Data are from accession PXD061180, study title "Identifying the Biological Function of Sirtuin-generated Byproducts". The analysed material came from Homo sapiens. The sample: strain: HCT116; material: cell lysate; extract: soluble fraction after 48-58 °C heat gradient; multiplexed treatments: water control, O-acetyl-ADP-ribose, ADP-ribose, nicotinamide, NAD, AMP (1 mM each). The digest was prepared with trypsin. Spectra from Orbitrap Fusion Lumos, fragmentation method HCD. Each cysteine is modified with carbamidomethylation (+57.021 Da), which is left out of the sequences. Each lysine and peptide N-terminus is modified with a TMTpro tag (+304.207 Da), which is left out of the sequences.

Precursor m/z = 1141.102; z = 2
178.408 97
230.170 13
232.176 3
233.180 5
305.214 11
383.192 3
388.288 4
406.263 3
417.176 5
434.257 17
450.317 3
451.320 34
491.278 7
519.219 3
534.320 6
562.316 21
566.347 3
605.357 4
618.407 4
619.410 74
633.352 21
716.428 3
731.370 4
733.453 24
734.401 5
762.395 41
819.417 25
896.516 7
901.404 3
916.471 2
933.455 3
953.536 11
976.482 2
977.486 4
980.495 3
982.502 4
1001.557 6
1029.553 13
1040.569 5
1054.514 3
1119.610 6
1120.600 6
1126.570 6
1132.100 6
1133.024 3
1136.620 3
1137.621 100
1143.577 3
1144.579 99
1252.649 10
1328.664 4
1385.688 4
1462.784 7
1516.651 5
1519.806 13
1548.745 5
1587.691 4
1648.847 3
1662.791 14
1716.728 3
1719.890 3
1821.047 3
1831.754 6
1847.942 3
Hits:
1. EGAAEGPLDPSGYNPAK (confidence 99%)
PTMs: only the fixed ones; Chemical formula: C88[13C]14H159N21[15N]4O33; Calculated mass: 2280.1883 Da; Explained intensity: 77%; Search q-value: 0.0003; Taxon: Homo sapiens
Matched peaks: tag ion = 305.214; internal GPLD = 383.192; a1 = 406.263; b1 = 434.257; y1 = 451.320; b2 = 491.278; internal PSGYN = 519.219; a3 = 534.320; b3 = 562.316; a4 = 605.357; y3 = 619.410; b4 = 633.352; y4-NH3 = 716.428; y4 = 733.453; a5 = 734.401; b5 = 762.395; b6 = 819.417; y5 = 896.516; b7 = 916.471; y6 = 953.536; a8 = 1001.557; b8 = 1029.553; y7 = 1040.569; y8-H2O = 1119.610; y8-NH3 = 1120.600; b9-H2O = 1126.570; precursor-H2O++ = 1132.100; y8 = 1137.621; b9 = 1144.579; y9 = 1252.649; b11 = 1328.664; b12 = 1385.688; y11 = 1462.784; y12 = 1519.806; b13 = 1548.745; y13 = 1648.847; b14 = 1662.791; y14 = 1719.890; y16 = 1847.942